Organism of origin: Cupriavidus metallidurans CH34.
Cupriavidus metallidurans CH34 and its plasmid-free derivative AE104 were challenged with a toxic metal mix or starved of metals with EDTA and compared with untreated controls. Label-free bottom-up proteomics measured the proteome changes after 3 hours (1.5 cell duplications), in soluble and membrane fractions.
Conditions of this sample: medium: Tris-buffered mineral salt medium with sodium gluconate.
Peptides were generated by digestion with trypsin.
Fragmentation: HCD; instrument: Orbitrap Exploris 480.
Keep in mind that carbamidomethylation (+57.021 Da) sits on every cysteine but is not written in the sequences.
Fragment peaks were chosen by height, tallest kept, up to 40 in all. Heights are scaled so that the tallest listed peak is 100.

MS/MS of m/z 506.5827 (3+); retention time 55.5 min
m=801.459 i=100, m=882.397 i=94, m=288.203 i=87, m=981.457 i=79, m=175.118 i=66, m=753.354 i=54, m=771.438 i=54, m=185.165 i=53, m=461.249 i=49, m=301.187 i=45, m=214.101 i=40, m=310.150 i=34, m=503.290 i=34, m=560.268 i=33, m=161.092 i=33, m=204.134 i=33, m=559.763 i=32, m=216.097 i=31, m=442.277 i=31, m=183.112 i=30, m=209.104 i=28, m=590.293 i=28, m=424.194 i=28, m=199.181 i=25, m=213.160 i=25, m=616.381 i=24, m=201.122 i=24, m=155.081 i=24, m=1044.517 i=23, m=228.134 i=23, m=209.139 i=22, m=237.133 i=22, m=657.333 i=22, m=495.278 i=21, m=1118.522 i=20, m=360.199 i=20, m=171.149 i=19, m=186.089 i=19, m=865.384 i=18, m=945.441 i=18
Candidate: INTAHVEYETANR 0.99
Modified residues: none; Formula: C64H100N20O23; Monoisotopic mass: 1516.7270 Da; Cleavages seen: 9 of 12; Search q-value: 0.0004; Taxon: Cupriavidus metallidurans; Specificity: one end was not made by the enzyme
Ion assignments:
m/z 175.118: y1
m/z 228.134: b2
m/z 301.187: a3
m/z 310.150: internal TAH
m/z 360.199: y3
m/z 424.194: internal NTAH
m/z 461.249: y4
m/z 559.763: y9^2+
m/z 560.268: y9^2+ 13C
m/z 590.293: y5
m/z 753.354: y6
m/z 865.384: y7-17
m/z 882.397: y7
m/z 981.457: y8
m/z 1118.522: y9